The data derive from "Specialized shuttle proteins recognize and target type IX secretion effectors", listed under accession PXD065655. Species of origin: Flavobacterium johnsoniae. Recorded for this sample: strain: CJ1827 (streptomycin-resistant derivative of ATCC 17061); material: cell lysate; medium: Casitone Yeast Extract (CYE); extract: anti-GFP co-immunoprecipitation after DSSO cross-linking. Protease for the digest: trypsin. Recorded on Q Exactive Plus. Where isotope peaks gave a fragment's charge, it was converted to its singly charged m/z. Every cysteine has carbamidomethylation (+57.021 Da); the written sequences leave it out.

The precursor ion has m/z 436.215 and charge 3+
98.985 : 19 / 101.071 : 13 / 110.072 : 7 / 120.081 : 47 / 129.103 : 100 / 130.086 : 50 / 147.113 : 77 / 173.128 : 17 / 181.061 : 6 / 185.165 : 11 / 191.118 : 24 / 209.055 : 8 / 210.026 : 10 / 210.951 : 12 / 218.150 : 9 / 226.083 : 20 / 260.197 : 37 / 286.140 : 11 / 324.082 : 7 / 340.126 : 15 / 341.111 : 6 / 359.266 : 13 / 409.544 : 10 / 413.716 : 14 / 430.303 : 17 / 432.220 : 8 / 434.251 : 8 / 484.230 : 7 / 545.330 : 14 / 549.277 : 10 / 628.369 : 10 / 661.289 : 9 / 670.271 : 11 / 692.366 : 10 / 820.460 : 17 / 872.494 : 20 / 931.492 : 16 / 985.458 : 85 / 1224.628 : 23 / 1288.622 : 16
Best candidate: QNDEKM[+15.9949]DAVLK
Probability correct: 0.99
Next best: nothing close
Explained intensity: 52%
Neutral mass: 1305.623 Da
Residues whose order the peaks leave open: Q1-E4
Peak annotations: y1-H2O 129.10, y1 147.11, y1-NH3 130.09, y2 260.20, b2-NH3 226.08, y4 430.30, y7 820.46, y8-H2O 931.49, b3-H2O 340.13, y5 545.33, y3 359.27, a1 101.07, int. DAV 286.14, y6 692.37, y6-CH4SO 628.37, b3-NH3 341.11